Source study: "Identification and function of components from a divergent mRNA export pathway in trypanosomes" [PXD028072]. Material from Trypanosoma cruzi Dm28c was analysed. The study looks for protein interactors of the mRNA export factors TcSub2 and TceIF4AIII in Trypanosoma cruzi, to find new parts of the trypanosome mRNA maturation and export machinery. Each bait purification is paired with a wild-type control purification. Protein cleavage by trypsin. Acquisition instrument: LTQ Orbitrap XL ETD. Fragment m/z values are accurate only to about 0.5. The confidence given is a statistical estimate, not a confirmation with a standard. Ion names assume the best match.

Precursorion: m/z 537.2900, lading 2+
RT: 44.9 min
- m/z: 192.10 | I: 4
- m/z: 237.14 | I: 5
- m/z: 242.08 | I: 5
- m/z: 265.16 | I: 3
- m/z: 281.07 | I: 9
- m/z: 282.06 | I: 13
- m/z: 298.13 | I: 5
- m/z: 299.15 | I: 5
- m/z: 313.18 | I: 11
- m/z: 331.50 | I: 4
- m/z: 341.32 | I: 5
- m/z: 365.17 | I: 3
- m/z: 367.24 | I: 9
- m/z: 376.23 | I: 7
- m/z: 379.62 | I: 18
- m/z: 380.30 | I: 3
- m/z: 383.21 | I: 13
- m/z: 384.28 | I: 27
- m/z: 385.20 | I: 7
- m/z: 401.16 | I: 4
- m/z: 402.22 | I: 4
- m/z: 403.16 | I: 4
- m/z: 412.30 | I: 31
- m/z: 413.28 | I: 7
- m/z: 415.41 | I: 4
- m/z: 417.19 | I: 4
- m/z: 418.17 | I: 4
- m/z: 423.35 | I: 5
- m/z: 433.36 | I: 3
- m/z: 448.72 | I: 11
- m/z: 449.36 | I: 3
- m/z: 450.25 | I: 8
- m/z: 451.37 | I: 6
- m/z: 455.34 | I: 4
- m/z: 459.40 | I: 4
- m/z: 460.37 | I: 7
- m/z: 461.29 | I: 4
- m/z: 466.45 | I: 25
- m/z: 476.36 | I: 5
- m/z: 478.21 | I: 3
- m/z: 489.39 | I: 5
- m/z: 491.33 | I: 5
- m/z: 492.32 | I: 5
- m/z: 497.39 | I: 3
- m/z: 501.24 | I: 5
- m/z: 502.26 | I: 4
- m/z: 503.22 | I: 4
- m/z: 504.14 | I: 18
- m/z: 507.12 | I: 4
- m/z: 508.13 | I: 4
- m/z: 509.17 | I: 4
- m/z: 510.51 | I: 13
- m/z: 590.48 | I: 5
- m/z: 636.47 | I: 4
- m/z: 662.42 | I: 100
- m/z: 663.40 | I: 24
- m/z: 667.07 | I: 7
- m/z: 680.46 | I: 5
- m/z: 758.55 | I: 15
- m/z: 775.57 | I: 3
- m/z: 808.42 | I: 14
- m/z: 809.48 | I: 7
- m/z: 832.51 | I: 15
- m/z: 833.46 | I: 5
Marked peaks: y6+ at 662.42 | b5+ at 412.30 | a5+ at 384.28 | y9++ at 466.45 | y6+ isotope at 663.40 | y8+ at 832.51 | y7-NH3+ at 758.55 | b4-H2O+ at 281.07 | b5+ isotope at 413.28 | y8+ isotope at 833.46 | b4+ at 299.15 | b6-H2O+ at 491.33 | b3+ at 242.08 | y7+ at 775.57
Shortlist:
#1 AAVGLPFGGER [very high]
Theoretical neutral mass: 1072.5665 Da
Precursor mass error: -1.0 ppm
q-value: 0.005
Protein: Uncharacterized protein (TCDM_08767, V5D7G9)
Protein positions: 311-321
Protein's organism: Trypanosoma cruzi
Measured neutral mass: 1072.565 Da
Stretches of unproven order: P6-R11